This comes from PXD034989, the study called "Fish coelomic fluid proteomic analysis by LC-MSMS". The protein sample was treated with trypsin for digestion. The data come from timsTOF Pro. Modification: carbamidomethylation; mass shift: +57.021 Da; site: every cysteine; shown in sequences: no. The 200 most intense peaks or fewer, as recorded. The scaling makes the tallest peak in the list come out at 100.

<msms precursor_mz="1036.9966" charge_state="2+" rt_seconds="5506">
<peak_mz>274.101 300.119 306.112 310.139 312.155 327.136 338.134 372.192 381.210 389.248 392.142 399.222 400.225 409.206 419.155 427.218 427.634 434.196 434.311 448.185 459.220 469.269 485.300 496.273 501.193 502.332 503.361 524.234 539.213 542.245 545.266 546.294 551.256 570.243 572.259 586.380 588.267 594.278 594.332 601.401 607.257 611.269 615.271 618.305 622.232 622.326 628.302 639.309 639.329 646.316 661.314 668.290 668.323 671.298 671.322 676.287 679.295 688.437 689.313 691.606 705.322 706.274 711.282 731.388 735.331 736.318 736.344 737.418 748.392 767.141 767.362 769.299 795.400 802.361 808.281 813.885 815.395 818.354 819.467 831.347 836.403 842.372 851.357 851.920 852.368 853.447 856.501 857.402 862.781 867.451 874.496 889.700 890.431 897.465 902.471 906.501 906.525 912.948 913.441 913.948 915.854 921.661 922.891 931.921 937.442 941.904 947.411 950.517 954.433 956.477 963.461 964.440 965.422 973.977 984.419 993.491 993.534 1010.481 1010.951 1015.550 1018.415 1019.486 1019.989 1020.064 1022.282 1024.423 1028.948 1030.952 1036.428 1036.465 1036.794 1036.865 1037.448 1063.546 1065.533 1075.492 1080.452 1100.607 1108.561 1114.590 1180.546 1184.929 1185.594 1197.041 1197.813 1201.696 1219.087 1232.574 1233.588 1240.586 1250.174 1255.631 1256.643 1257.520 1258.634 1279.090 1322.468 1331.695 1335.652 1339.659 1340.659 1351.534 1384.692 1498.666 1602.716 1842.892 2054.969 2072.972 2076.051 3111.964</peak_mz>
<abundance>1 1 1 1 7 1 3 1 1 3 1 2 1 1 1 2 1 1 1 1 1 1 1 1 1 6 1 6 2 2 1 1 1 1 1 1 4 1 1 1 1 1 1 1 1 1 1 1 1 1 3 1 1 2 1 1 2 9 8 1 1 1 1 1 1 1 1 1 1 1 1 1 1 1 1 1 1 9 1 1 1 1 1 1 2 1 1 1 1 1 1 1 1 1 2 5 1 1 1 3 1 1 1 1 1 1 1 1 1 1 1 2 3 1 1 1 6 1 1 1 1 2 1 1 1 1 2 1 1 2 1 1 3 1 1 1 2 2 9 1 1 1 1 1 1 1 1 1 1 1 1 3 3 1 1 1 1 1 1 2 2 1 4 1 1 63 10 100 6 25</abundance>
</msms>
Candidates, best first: {"ETPVDFEFDSSMSVLTLR": 0.99}
Mods: none
Molecular formula: C91H141N21O32S
Precursor mass error: +0.7 ppm
Cleavages seen: 13 of 17
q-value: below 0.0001
Measured neutral mass: 2071.979 Da
Fragment annotation:
m/z 306.11: internal SSM
m/z 310.14: b3-H2O
m/z 312.16: internal PVD
m/z 389.25: y3
m/z 392.14: internal DFE
m/z 399.22: a4
m/z 400.23: a4 13C
m/z 409.21: b4-H2O
m/z 427.22: b4
m/z 459.22: internal PVDF
m/z 485.30: y4-NH3
m/z 502.33: y4
m/z 524.23: b5-H2O
m/z 539.21: internal DFEF
m/z 542.25: b5
m/z 588.27: internal PVDFE
m/z 601.40: y5
m/z 661.31: a6
m/z 671.30: b6-H2O
m/z 688.44: y6
m/z 689.31: b6
m/z 735.33: internal PVDFEF
m/z 818.35: b7
m/z 819.47: y7
m/z 906.50: y8
m/z 912.95: y16-H2O²⁺
m/z 913.44: y16-H2O²⁺ 13C
m/z 947.41: b8-H2O
m/z 963.46: y17-H2O²⁺
m/z 965.42: b8
m/z 993.53: y9
m/z 1080.45: b9
m/z 1108.56: y10
m/z 1255.63: y11
m/z 1256.64: y11 13C
m/z 1384.69: y12
m/z 1842.89: y16
m/z 2072.97: prec